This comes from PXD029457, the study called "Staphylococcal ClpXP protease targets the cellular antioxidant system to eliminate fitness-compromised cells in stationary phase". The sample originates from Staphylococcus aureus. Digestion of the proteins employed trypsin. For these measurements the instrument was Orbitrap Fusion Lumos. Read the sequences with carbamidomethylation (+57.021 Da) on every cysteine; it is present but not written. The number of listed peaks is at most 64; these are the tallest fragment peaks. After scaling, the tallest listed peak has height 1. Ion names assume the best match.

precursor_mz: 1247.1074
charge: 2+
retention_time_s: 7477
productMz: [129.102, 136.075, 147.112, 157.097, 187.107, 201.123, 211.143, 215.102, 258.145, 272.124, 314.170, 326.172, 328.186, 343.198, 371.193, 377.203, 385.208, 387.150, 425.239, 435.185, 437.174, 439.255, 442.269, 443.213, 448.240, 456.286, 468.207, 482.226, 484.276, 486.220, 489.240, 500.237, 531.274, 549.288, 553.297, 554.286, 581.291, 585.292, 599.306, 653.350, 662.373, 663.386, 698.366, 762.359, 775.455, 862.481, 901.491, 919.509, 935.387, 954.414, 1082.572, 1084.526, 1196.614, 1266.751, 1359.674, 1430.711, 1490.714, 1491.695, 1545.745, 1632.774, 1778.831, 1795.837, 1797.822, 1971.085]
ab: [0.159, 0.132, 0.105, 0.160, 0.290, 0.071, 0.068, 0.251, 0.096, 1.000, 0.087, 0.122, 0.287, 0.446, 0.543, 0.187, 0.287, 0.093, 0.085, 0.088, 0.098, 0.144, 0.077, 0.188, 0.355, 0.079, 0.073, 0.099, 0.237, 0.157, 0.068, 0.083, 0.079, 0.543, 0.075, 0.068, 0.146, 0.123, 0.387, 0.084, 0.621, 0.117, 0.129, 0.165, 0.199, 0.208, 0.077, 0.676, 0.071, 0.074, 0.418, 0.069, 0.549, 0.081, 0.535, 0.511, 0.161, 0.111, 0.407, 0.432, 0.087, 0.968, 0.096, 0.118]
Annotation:
147.112 → y1 +K
377.203 → y3 +TE
448.240 → y4 +A
549.288 → y5 +T
662.373 → y6 +L
775.455 → y7 +I
862.481 → y8 +S
919.509 → y9 +G
1082.572 → y10 +Y
1196.614 → y11 +N
1359.674 → y12 +Y
1430.711 → y13 +A
1545.745 → y14 +D
1632.774 → y15 +S
1795.837 → y16 +Y
157.097 → b2 +GV
272.124 → b3 +D
371.193 → b4 +V
484.276 → b5 +L
599.306 → b6 +D
698.366 → b7 +V
258.145 → y2-H2O
531.274 → y5-H2O
901.491 → y9-H2O
581.291 → b6-H2O
129.102 → a2
343.198 → a4
187.107 → internal VD-CO
201.123 → internal SI
215.102 → internal VD
314.170 → internal VDV
328.186 → internal DVL
443.213 → internal DVLD
136.075 → immonium Y
Proposed peptides:
1) GVDVLDVYSDAYNYGSILTATEK (prob. 0.99)
PTMs: none
Elemental formula: C111H169N25O40
Monoisotopic mass: 2492.1959 Da
Precursor error: +1.8 ppm
Backbone bonds with an ion: 20 of 22
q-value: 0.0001
From protein: Cell division protein FtsA (ftsA, P63764)
Residues: 176-198
Taxon: Staphylococcus aureus
Precursor neutral mass: 2492.200 Da
Stretches of unproven order: G1-V2, T21-E22